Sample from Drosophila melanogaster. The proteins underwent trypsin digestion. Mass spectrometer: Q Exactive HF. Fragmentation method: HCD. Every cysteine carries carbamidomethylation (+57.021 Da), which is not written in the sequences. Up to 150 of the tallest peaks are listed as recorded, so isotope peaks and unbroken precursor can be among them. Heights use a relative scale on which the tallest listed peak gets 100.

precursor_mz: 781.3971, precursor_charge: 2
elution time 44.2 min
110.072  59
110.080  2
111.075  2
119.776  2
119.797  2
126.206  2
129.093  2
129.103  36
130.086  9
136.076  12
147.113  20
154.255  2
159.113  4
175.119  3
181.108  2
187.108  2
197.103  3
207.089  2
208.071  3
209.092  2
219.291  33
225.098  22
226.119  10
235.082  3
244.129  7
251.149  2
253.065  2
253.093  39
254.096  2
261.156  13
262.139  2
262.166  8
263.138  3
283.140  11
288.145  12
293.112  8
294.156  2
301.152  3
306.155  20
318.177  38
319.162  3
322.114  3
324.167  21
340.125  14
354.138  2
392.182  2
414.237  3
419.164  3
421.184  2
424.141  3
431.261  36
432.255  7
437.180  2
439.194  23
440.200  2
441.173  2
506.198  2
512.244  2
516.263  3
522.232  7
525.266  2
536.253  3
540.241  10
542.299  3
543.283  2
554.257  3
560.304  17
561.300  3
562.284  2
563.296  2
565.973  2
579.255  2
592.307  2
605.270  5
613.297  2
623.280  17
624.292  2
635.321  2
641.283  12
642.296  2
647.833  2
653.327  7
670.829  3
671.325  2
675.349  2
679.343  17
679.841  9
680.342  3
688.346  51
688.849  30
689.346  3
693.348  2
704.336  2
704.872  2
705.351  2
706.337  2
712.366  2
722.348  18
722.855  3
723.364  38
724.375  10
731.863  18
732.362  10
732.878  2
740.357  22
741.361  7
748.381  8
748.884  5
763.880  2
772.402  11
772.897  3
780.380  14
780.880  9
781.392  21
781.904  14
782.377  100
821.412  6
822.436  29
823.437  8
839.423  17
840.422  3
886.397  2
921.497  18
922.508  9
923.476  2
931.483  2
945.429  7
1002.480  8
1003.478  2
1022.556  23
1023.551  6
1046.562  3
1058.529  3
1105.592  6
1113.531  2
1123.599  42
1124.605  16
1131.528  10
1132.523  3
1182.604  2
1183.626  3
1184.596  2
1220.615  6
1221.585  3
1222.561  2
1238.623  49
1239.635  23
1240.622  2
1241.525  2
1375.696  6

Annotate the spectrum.
147.113  y_1
261.156  y_2
318.177  y_3
431.261  y_4
560.304  y_5
723.364  y_6
822.436  y_7
921.497  y_8
1022.556  y_9
1123.599  y_10
1238.623  y_11
1375.696  y_12
688.346  y_12++
731.863  y_13++
187.108  b_2
324.167  b_3
439.194  b_4
540.241  b_5
641.283  b_6
740.357  b_7
839.423  b_8
1002.480  b_9
1131.528  b_10
129.103  y_1-H2O
130.086  y_1-NH3
244.129  y_2-NH3
301.152  y_3-NH3
414.237  y_4-NH3
542.299  y_5-H2O
543.283  y_5-NH3
705.351  y_6-H2O
706.337  y_6-NH3
1105.592  y_10-H2O
1220.615  y_11-H2O
679.343  y_12-H2O++
306.155  b_3-H2O
421.184  b_4-H2O
522.232  b_5-H2O
623.280  b_6-H2O
722.348  b_7-H2O
821.412  b_8-H2O
1113.531  b_10-H2O
159.113  a_2
512.244  a_5
613.297  a_6
712.366  a_7
781.392  p++
197.103  internal-SH-CO
207.089  internal-SH-H2O
225.098  internal-SH
253.093  internal-HD
263.138  internal-VY
293.112  internal-YE
322.114  internal-SHD-H2O
340.125  internal-SHD
392.182  internal-VYE
441.173  internal-SHDT
110.072  imm H
136.076  imm Y
111.075  imm H M+1
254.096  internal-HD M+1
440.200  b_4 M+1
679.841  y_12-H2O++ M+1
680.342  y_12-H2O++ M+2
688.849  y_12++ M+1
689.346  y_12++ M+2
732.362  y_13++ M+1
741.361  b_7 M+1
823.437  y_7 M+1
840.422  b_8 M+1
922.508  y_8 M+1
1003.478  b_9 M+1
1023.551  y_9 M+1
1124.605  y_10 M+1
1132.523  b_10 M+1
1239.635  y_11 M+1

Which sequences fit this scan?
{"VSHDTTVVYELGNK": 0.99}

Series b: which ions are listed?
b2, b3, b4, b5, b6, b7, b8, b9 and b10.